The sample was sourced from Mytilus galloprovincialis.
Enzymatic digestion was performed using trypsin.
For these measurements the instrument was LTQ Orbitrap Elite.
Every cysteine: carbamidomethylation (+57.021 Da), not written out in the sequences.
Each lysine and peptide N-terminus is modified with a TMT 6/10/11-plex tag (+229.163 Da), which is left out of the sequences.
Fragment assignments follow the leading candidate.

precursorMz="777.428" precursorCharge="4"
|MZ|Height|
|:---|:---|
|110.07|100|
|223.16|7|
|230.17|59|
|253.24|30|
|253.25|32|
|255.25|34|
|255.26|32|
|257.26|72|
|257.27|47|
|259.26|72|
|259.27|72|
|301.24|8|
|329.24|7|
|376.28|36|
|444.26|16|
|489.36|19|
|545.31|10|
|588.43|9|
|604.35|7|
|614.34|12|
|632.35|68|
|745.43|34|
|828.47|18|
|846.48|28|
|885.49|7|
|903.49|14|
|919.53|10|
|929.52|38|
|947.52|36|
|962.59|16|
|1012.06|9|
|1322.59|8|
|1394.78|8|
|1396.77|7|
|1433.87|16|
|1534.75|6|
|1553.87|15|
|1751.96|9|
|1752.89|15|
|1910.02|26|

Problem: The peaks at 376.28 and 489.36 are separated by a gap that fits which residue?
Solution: A difference of 113.08 is observed; it matches leucine or isoleucine (L/I), residue mass 113.08.

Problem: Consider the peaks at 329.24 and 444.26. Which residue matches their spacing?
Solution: Between the peaks lies a gap of 115.02, matching aspartate (D), for which the residue mass is 115.03.

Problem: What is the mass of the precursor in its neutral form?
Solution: 3105.683 Da, where the mass equals 4 times (m/z − 1.00728).

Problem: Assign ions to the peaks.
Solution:
- 110.07: immonium H
- 230.17: intact tag
- 301.24: a1
- 329.24: b1
- 376.28: y1
- 444.26: b2
- 489.36: y2
- 545.31: b3
- 588.43: y3
- 604.35: a4
- 614.34: b4-18
- 632.35: b4
- 745.43: b5
- 828.47: b6-18
- 846.48: b6
- 919.53: a7
- 929.52: b7-18
- 947.52: b7
- 962.59: y7
- 1012.06: y15(2+)
- 1751.96: y12
- 1910.02: y14

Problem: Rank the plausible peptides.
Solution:
  VDTSITTHLGTSDDKDSVGMVIK	99%

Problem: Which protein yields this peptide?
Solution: VWFD domain-containing protein (MGAL_10B075027, A0A8B6DL53), residues 463 to 485.

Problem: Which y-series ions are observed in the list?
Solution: y1, y2, y3, y7, y12, y14 and y15.